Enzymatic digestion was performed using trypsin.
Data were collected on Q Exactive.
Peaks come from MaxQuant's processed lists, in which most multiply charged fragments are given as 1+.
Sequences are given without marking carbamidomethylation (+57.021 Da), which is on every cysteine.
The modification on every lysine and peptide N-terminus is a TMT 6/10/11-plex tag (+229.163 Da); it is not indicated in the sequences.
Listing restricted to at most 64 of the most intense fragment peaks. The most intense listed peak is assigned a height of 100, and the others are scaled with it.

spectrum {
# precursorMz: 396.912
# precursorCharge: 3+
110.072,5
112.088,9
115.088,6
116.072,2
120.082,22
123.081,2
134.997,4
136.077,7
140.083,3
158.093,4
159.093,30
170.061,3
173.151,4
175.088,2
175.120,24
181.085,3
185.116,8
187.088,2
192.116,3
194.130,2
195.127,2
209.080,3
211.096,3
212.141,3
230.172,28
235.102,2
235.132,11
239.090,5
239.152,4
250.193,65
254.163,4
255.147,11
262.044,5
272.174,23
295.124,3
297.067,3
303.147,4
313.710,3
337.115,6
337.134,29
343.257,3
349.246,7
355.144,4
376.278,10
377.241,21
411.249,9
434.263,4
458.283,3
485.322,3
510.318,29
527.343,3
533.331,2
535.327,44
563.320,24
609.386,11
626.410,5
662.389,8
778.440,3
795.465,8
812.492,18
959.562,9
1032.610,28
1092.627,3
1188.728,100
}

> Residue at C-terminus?
Arginine [R].

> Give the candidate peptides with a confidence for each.
FWVVRPR
Reliability: confident, 99%

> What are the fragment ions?
1188.728: precursor | 535.327: a2 | 159.093: immonium W | 510.318: y4-NH3 | 230.172: cleaved tag | 563.320: b2 | 175.120: y1 | 272.174: y2 | 120.082: immonium F | 377.241: b1 | 812.492: y6 | 255.147: y2-NH3 | 609.386: y5-NH3 | 411.249: y3-NH3 | 112.088: immonium R-NH3 | 662.389: b3 | 795.465: y6-NH3 | 349.246: a1 | 626.410: y5 | 158.093: y1-NH3 | 254.163: y2-H2O | 313.710: y5++ | 527.343: y4

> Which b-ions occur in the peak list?
b1, b2 and b3.